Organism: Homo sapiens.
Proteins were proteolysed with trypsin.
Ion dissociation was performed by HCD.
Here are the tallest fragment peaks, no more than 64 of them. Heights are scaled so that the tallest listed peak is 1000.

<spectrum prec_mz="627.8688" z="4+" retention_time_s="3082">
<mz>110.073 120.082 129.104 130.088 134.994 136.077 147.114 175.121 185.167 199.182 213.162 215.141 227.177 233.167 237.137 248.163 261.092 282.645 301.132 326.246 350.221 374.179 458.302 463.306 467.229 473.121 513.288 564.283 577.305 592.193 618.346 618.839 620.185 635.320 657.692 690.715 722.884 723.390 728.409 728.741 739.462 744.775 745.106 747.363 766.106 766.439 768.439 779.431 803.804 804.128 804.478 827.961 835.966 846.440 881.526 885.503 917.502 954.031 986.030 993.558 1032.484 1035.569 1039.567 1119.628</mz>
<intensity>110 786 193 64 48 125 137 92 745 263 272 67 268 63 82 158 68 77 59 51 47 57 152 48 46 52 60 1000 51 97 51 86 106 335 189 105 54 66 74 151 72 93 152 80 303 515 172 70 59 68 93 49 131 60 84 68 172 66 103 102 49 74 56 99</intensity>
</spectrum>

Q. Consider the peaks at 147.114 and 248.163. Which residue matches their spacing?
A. The distance between the peaks is 101.049, which fits the residue mass of threonine (T), 101.048.

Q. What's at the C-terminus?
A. Lysine, i.e. K.

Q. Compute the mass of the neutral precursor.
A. Applying (m/z − 1.00728) × 4 yields 2507.446 Da.

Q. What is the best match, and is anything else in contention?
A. VIILVHYLLYKYQM[+15.9949]KEPITK - almost certain

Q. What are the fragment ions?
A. 147.114 y_1 | 248.163 y_2 | 458.302 y_4 | 577.305 y_9^2 | 722.884 y_11^2 | 779.431 y_12^2 | 835.966 y_13^2 | 917.502 y_14^2 | 986.030 y_15^2 | 657.692 y_15^3 | 1035.569 y_16^2 | 690.715 y_16^3 | 728.409 y_17^3 | 766.106 y_18^3 | 803.804 y_19^3 | 213.162 b_2 | 326.246 b_3 | 129.104 y_1-H2O | 130.088 y_1-NH3 | 885.503 y_14-CH4SO^2 | 954.031 y_15-CH4SO^2 | 185.167 a_2 | 350.221 int(LVH) | 463.306 int(ILVH) | 513.288 int(LVHY) | 110.073 Imm-H | 136.077 Imm-Y | 723.390 y_11^2+i | 728.741 y_17^3+i | 766.439 y_18^3+i